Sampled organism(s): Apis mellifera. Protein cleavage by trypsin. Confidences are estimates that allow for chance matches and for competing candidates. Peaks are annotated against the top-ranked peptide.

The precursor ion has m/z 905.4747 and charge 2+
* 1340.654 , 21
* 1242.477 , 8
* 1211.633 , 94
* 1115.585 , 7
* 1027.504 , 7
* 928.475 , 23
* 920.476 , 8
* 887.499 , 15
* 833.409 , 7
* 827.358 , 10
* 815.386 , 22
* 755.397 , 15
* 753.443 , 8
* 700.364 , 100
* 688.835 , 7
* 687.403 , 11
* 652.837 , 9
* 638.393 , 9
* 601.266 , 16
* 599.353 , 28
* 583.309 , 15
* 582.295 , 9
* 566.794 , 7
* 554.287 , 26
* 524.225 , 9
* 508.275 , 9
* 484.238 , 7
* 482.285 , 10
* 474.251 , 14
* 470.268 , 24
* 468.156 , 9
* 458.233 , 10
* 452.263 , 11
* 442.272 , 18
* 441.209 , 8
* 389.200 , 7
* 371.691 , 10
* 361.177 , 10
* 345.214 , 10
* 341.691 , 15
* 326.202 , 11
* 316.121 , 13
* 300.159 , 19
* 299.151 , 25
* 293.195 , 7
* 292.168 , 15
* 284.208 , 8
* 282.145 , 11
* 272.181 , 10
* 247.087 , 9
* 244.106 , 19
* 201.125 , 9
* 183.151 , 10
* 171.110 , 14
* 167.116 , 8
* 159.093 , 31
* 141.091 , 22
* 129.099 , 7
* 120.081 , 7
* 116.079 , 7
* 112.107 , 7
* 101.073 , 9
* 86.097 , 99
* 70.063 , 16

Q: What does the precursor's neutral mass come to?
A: M = (m/z − 1.00728) × 2 = 1808.935 Da.

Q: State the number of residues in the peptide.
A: Its length is 16 residues.

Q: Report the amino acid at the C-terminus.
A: Arginine (R).

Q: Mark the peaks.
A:
* 70.063 = imm(P)
* 86.097 = imm(L/I)
* 159.093 = imm(W)
* 171.110 = b(2)
* 284.208 = b(3)
* 316.121 = int(WE)
* 345.214 = y(3)
* 442.272 = a(4)
* 452.263 = b(4)-H2O
* 470.268 = b(4)
* 474.251 = y(4)
* 700.364 = y(6)
* 815.386 = y(7)
* 928.475 = y(8)
* 1027.504 = y(9)
* 1211.633 = y(11)
* 1340.654 = y(12)

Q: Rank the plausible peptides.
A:
1) GLLWEPSVLDPEEGIR | 99%